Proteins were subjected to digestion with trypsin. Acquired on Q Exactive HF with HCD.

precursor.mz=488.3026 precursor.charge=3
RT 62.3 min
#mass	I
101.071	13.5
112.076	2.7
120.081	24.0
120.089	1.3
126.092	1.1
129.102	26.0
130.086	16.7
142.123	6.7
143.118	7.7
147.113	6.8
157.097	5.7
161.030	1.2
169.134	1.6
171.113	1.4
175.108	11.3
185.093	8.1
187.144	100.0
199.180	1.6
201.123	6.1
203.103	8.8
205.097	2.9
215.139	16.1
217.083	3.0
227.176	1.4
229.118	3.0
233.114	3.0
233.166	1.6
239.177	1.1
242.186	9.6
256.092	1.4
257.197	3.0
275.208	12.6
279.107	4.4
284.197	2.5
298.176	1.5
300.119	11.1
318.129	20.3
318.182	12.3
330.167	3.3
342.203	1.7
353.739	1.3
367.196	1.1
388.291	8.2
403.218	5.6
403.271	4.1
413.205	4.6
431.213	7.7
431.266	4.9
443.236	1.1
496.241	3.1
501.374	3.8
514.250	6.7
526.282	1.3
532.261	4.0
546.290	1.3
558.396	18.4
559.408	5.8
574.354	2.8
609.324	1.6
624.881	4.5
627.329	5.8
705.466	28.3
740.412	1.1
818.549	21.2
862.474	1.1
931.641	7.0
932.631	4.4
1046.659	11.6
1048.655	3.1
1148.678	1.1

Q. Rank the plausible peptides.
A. TLTTDILFGLLKK
How sure: confident, 99%

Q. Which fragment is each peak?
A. 120.08 (imm F), 129.10 (y1-H2O), 130.09 (y1-NH3), 143.12 (internal GL-CO), 147.11 (y1), 171.11 (internal GL), 175.11 (internal TT-CO), 185.09 (internal TT-H2O), 187.14 (a2), 199.18 (internal IL-CO), 201.12 (internal DI-CO), 203.10 (internal TT), 205.10 (internal FG), 215.14 (b2), 217.08 (internal TD), 227.18 (internal IL), 229.12 (internal DI), 242.19 (internal LK), 257.20 (y2-H2O), 275.21 (y2), 284.20 (internal GLL), 298.18 (b3-H2O), 300.12 (internal TTD-H2O), 318.13 (internal TTD), 318.18 (internal LFG), 330.17 (internal TDI), 342.20 (internal DIL), 388.29 (y3), 431.21 (internal LTTD), 431.27 (internal ILFG), 501.37 (y4), 514.25 (b5-H2O), 532.26 (b5), 558.40 (y5), 574.35 (y10²⁺), 624.88 (y11²⁺), 627.33 (b6-H2O), 705.47 (y6), 740.41 (b7-H2O), 818.55 (y7), 931.64 (y8), 1046.66 (y9)

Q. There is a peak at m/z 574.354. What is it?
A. The peak at m/z 574.354 is y10²⁺: the last 10 residues (TDILFGLLKK), charge 2+.

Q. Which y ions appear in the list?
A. y1, y2, y3, y4, y5, y6, y7, y8, y9, y10 and y11.